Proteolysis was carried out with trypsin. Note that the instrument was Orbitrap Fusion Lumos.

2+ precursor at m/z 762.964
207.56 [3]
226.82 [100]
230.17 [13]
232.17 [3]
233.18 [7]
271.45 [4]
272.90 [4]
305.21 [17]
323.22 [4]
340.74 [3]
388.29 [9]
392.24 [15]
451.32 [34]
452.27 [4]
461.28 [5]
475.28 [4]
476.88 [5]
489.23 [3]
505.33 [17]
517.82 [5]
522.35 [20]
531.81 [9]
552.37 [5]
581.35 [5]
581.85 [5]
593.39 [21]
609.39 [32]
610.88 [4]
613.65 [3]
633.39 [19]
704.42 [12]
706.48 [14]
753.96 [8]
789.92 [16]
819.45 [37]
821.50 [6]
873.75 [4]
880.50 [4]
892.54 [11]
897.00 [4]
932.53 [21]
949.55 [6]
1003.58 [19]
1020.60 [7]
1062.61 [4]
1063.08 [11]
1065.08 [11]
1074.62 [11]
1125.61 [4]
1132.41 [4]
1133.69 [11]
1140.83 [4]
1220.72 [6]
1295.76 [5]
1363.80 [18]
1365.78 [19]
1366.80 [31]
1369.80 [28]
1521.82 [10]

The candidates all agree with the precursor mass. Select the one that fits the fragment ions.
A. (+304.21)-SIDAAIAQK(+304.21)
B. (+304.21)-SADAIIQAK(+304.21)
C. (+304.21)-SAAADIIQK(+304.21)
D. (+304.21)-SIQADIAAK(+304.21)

(+304.21)-SIQADIAAK(+304.21), candidate D. Match counts for b and y ions: 6 for A, 6 for B, 4 for C and 16 for D.

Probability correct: 99%
Identified fragments:
intact tag: 305.21
b1: 392.24
y1: 451.32
b2: 505.33
y2: 522.35
y3: 593.39
b3: 633.39
b4: 704.42
y4: 706.48
prec-H2O++: 753.96
b5: 819.45
y5: 821.50
y6: 892.54
b6: 932.53
b7: 1003.58
y7: 1020.60
b8: 1074.62
y8: 1133.69